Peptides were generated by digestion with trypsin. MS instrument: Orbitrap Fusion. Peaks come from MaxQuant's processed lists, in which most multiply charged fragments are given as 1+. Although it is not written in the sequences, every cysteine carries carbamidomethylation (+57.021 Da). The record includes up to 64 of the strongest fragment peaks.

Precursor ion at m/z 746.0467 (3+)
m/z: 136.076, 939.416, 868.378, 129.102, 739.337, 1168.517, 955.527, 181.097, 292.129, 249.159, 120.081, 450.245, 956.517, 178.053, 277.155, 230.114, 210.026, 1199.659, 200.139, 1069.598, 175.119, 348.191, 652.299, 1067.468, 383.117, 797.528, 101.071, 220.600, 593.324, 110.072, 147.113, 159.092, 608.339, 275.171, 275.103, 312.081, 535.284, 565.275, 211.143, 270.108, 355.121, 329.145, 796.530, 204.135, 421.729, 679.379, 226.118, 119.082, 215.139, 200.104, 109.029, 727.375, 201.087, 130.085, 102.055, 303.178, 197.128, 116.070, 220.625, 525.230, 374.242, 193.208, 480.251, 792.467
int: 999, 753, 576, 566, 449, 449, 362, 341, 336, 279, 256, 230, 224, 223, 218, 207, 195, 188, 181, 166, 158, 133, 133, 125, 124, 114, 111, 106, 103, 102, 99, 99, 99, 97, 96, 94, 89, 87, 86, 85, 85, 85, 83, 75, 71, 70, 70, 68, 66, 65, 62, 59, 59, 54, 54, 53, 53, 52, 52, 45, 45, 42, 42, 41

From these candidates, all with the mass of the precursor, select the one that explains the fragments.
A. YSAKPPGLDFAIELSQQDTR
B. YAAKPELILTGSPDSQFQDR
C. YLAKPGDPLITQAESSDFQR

Best fit: C
The matched b and y ions number 1 for A, 2 for B and 14 for C.

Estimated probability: 99%
Peaks accounted for:
y1	175.119
y2	303.178
y3	450.245
y4	565.275
y5	652.299
y6	739.337
y7	868.378
y8	939.416
y9	1067.468
y10	1168.517
b2	277.155
b3	348.191
b8(2+)	421.729
b9	955.527
y9-H2O(2+)	525.230
b7-H2O	727.375
a2	249.159
internal IT-H2O	197.128
internal QA	200.104
internal AK	200.139
internal AE	201.087
internal PL	211.143
internal IT	215.139
internal TQ	230.114
internal PGD	270.108
internal QAE	329.145
imm. Q	101.071
imm. E	102.055
imm. F	120.081
imm. Y	136.076